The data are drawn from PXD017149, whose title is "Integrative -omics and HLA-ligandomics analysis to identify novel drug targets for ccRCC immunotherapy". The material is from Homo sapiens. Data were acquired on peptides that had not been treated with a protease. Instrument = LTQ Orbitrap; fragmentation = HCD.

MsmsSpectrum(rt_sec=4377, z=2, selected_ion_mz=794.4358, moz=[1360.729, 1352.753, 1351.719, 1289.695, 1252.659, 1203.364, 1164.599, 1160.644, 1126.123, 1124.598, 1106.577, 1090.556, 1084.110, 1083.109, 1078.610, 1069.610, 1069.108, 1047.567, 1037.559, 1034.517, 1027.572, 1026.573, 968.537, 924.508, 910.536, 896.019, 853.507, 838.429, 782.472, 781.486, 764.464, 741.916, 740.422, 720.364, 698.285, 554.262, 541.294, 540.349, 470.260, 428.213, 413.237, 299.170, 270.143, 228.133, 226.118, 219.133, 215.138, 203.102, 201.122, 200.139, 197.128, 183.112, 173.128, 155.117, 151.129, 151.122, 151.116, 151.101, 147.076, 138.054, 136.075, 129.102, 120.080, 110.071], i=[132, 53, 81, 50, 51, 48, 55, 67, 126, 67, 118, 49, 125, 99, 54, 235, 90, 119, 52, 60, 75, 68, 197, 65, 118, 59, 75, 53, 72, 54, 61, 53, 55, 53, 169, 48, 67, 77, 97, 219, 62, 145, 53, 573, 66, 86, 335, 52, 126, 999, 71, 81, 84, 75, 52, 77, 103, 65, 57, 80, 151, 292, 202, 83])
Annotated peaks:
| m/z | ion |
|---|---|
| 200.139 | a2 |
| 201.122 | y2-18 |
| 219.133 | y2 |
| 228.133 | b2 |
| 299.170 | b3 |
| 428.213 | b4 |
| 541.294 | b5 |
| 741.916 | b14^2+ |
| 764.464 | b7-18 |
| 782.472 | b7 |
| 910.536 | b8 |
| 1047.567 | y10 |
| 1160.644 | y11 |
| 1289.695 | y12 |
| 1351.719 | b13-18 |
| 1360.729 | y13 |
Candidate: NIAEIKIQGLDSSLS
Confidence in the match: high
Alternatives: nothing close
Theoretical neutral mass: 1586.8516 Da
Matched intensity: 40%
Backbone bonds with an ion: 8 of 14
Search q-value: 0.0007
Protein: Intermembrane lipid transfer protein VPS13C (VPS13C, Q709C8)
Organism: Homo sapiens
Neutral mass: 1586.857 Da
Stretches of unproven order: N1-I2, K6-I7, G9-S13